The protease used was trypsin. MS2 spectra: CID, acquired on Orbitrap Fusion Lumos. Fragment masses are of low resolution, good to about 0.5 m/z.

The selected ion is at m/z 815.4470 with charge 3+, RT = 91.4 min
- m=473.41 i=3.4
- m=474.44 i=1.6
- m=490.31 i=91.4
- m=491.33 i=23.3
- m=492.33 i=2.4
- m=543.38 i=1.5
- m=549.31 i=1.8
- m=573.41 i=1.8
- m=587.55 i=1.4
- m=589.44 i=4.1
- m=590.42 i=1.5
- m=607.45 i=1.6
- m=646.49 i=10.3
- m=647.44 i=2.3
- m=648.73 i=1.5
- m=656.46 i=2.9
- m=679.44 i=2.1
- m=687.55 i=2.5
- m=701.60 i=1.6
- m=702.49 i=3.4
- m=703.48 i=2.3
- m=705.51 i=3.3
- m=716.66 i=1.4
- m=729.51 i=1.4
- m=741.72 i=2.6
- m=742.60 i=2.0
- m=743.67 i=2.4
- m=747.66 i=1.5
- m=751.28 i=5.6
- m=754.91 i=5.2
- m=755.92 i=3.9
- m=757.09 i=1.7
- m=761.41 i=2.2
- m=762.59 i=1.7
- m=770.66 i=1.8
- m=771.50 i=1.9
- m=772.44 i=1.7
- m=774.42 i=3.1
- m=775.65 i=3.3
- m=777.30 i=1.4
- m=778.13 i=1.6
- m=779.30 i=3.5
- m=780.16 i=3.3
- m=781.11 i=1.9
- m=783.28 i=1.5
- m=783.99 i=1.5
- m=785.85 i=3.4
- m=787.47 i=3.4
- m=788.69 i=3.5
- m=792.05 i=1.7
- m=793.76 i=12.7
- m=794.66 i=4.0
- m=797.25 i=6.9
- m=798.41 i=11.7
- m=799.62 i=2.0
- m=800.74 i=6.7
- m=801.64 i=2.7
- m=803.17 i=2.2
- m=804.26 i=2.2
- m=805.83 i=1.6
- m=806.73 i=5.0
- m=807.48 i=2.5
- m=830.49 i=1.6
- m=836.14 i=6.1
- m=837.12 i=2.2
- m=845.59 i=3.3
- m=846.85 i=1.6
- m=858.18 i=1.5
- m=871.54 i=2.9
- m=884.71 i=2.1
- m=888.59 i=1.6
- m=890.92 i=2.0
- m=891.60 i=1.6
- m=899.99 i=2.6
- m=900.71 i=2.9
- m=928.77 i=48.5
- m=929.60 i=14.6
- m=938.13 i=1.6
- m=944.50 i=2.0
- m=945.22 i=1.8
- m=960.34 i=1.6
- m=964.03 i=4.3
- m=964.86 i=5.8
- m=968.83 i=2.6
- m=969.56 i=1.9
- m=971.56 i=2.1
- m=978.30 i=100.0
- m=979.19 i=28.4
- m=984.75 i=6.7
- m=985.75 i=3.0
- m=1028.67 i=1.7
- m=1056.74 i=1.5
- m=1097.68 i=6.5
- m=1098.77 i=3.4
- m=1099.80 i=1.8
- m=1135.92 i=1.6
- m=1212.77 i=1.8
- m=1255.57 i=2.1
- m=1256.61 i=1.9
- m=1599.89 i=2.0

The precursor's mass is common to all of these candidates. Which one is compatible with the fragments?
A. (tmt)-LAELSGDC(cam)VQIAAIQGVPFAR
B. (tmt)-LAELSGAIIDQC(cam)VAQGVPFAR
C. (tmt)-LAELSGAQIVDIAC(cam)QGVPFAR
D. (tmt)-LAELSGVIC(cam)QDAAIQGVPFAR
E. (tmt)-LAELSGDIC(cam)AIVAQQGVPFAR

Final answer: B, (tmt)-LAELSGAIIDQC(cam)VAQGVPFAR. Matched b and y ions by option: 8 for A, 16 for B, 10 for C, 10 for D and 10 for E.

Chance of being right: 99%
Annotation: 490.31 (y4) | 589.44 (y5) | 646.49 (y6) | 774.42 (y7) | 845.59 (y8) | 944.50 (y9) | 787.47 (y14²⁺) | 656.46 (b4) | 743.67 (b5) | 871.54 (b7) | 984.75 (b8) | 1097.68 (b9) | 836.14 (b14²⁺) | 928.77 (b16²⁺) | 978.30 (b17²⁺) | 491.33 (y4 iso1) | 590.42 (y5 iso1) | 647.44 (y6 iso1) | 985.75 (b8 iso1) | 1098.77 (b9 iso1)